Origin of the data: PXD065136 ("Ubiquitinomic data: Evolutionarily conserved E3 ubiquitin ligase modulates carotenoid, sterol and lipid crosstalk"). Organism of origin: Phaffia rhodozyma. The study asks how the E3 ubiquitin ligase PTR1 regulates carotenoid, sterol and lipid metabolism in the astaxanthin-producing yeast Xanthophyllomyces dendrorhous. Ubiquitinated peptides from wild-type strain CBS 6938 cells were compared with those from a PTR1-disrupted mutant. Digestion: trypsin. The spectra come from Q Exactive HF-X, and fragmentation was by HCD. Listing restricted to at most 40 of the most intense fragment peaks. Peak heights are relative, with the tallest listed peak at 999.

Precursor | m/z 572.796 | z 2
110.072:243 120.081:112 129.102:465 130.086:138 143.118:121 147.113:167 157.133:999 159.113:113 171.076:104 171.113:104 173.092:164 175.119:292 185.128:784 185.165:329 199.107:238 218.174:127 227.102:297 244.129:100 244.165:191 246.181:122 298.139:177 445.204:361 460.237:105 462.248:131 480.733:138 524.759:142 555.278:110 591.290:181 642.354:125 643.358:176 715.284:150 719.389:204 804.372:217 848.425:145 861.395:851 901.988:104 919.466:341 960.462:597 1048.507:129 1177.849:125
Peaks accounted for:
- y1 +K, 147.113
- y2 +V, 246.181
- y7, 804.372
- y8 +G, 861.395
- y9 +V, 960.462
- y9²⁺, 480.733
- b2 +AI, 185.128
- y1-H2O, 129.102
- y1-NH3, 130.086
- a2, 157.133
Assignment: AIVGGEEQDVK (99%)
PTMs: none | Matched intensity: 46% | Bond coverage: 5 of 10 | Order not fixed by the main ion series: A1-I2, G5-D9